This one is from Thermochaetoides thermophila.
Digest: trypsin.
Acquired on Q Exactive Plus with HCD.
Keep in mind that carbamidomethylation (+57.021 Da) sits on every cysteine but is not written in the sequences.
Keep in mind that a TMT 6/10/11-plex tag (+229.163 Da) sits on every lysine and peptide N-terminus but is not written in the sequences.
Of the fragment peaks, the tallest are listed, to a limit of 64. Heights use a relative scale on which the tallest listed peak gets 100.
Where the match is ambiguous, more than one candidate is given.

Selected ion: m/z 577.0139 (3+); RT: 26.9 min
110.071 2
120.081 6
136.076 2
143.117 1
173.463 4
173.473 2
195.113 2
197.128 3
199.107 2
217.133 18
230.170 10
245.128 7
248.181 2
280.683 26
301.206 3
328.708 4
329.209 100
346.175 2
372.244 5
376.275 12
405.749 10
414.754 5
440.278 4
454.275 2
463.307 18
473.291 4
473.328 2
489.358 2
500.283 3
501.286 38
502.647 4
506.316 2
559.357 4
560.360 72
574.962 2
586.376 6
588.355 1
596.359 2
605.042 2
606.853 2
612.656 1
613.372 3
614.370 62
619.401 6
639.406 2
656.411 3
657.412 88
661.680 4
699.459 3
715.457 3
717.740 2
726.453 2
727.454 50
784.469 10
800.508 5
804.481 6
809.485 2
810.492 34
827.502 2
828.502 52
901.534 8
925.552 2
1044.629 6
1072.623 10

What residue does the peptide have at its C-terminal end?
It is lysine (K).

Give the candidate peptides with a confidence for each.
AAEILTPFPPSK
Confidence: secure, 99%
Other candidates: none found

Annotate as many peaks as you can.
immonium F 120.08, PP internal 195.11, TP internal 199.11, PF-CO internal 217.13, cleaved tag 230.17, PF internal 245.13, y3^2+ 280.68, b1 301.21, y4^2+ 329.21, TPF internal 346.18, b2 372.24, y1 376.28, y2 463.31, a3 473.29, b3 501.29, y3 560.36, a4 586.38, b4-H2O 596.36, b4 614.37, y4-H2O 639.41, y4 657.41, a5 699.46, b5 727.45, a6 800.51, y5 804.48, b6-H2O 810.49, b6 828.50, y6 901.53, b7 925.55, a8 1044.63, b8 1072.62

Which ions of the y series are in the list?
y1, y2, y3, y4, y5 and y6.

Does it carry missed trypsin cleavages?
None present.

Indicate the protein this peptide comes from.
Putative asparagine-rich protein (CTHT_0028470, G0S7Q7, Chaetomium thermophilum), residues 339 to 350.